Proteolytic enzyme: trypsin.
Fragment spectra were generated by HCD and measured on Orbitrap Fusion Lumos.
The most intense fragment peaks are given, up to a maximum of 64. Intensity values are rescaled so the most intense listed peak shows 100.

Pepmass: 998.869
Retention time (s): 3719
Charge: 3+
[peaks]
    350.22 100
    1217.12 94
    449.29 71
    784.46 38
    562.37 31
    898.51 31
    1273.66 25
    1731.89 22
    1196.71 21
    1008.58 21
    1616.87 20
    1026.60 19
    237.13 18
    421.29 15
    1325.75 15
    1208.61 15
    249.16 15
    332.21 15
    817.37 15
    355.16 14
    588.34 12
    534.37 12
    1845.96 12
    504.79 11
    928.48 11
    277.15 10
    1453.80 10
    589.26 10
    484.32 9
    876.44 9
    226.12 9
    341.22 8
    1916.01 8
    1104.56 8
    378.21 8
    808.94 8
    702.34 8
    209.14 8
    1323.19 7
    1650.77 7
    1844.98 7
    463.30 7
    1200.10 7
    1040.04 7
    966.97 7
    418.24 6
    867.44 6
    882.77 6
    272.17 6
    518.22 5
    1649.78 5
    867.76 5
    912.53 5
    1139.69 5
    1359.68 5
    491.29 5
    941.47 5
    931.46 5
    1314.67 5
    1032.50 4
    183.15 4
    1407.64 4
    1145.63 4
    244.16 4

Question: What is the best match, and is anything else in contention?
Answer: VLHVIPQEYAIDYQEGIKNPVGLSGVR
Posterior probability: 0.99
Other possibilities: nothing close

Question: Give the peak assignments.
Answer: 418.24 -> y4, 588.34 -> y6, 784.46 -> y8, 898.51 -> y9, 1026.60 -> y10, 1139.69 -> y11, 1196.71 -> y12, 1325.75 -> y13, 1453.80 -> y14, 1616.87 -> y15, 808.94 -> y15²⁺, 1731.89 -> y16, 1844.98 -> y17, 1916.01 -> y18, 1040.04 -> y19²⁺, 1104.56 -> y20²⁺, 1217.12 -> y22²⁺, 1273.66 -> y23²⁺, 1323.19 -> y24²⁺, 350.22 -> b3, 449.29 -> b4, 562.37 -> b5, 1208.61 -> y22-NH3²⁺, 1314.67 -> y24-NH3²⁺, 332.21 -> b3-H2O, 421.29 -> a4, 534.37 -> a5, 209.14 -> internal HV-CO, 226.12 -> internal PQ, 237.13 -> internal HV, 355.16 -> internal PQE, 463.30 -> internal LHVI, 518.22 -> internal PQEY, 589.26 -> internal PQEYA, 702.34 -> internal PQEYAI, 1845.96 -> y17 isotope

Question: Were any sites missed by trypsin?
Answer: Missed cleavage count: 1; located after K18.

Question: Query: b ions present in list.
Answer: b3, b4 and b5.

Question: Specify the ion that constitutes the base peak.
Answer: m/z 350.22 corresponds to b3, i.e. the first 3 residues (VLH), charge 1+.

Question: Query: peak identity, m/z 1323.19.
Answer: The annotation at m/z 1323.19 is y24²⁺, which stands for the last 24 residues (VIPQEYAIDYQEGIKNPVGLSGVR), charge 2+.